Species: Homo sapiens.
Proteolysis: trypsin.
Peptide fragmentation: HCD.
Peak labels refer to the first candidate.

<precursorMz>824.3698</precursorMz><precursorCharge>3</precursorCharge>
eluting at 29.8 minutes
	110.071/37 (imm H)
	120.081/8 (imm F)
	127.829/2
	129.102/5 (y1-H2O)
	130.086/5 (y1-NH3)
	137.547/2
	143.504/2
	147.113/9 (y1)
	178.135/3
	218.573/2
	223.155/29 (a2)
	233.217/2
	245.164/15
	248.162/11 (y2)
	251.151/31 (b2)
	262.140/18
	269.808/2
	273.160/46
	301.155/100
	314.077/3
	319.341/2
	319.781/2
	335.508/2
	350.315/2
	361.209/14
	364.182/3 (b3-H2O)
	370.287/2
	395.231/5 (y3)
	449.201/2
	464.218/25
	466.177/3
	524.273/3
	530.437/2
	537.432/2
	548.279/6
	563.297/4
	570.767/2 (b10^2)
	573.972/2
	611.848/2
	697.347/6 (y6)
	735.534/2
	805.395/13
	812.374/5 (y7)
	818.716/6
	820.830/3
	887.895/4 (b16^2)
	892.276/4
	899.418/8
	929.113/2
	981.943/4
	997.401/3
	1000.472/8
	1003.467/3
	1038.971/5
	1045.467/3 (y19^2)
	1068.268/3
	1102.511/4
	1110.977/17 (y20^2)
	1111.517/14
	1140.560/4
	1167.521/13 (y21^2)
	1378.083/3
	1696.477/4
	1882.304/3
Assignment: HLMSQRNSGETTETSDGMNFTK (90%)
Theoretical neutral mass: 2470.0853 Da
Explained intensity: 34%
Backbone bonds with an ion: 9 of 21
From protein: Protein prune homolog 2 (PRUNE2, Q8WUY3)
Location: 1433-1454